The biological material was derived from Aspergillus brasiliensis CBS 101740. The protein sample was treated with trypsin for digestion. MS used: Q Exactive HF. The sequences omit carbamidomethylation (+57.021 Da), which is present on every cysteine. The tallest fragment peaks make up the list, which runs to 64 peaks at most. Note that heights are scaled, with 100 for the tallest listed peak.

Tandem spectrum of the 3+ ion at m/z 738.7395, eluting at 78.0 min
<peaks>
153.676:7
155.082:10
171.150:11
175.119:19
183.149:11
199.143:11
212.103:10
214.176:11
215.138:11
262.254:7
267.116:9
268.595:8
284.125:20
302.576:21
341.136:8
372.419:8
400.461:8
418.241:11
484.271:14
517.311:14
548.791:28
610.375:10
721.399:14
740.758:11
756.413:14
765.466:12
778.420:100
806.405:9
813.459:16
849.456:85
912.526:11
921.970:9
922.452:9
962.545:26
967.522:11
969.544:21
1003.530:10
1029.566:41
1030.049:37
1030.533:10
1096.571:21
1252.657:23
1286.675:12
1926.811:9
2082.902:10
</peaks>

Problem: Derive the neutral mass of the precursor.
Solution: By the relation M = (m/z − 1.00728) × 3, M is 2213.197 Da.

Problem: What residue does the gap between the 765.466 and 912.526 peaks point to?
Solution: gap=147.060; residue=phenylalanine (F); residue mass=147.068

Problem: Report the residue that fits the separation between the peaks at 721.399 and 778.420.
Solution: Difference 57.021, in line with glycine (G) (residue mass 57.021).

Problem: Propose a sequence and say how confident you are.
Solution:
- GVPLRLEFGPGELAGGFVTAAR: 0.99

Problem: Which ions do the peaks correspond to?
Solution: 175.119 y1; 418.241 y4; 517.311 y5; 721.399 y7; 778.420 y8; 849.456 y9; 962.545 y10; 1029.566 y20++; 765.466 b7; 912.526 b8; 969.544 b9; 1252.657 b12; 155.082 int(GP); 212.103 int(GPG); 284.125 int(PGE)

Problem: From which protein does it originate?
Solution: proline--tRNA ligase (ASPBRDRAFT_187593, A0A1L9U5D7), residues 441 to 462.

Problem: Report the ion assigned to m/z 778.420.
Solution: The annotation at m/z 778.420 is y8, which stands for the last 8 residues (GGFVTAAR), charge 1+.

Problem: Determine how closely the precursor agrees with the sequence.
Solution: The mass error is +0.4 ppm, as the calculated m/z is 738.7392.